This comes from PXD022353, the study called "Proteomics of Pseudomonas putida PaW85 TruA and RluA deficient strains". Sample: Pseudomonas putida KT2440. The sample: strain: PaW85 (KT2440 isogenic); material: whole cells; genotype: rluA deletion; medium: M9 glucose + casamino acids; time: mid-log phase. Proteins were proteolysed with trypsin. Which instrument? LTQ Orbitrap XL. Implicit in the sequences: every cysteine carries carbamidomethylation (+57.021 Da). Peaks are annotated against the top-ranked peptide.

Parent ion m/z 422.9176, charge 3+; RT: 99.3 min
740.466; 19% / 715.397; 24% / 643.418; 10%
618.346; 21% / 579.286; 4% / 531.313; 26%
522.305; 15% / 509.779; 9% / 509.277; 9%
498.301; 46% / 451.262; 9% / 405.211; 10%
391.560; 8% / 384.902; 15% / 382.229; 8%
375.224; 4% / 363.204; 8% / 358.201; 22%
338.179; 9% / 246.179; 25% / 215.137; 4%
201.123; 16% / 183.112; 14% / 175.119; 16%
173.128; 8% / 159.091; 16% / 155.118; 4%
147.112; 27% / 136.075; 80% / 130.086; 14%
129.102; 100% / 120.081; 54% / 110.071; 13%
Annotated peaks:
- y1, 147.112
- y2, 246.179
- y3, 375.224
- y5, 531.313
- y6, 618.346
- y7, 715.397
- y7++, 358.201
- y11+++, 384.902
- y1-H2O, 129.102
- y1-NH3, 130.086
Candidates:
#1 NPVKLPSGVEVK 99%
Mods: none
Protein: Large ribosomal subunit protein uL6 (rplF, Q88QM0)
Location: 7-18
Neutral mass: 1265.731 Da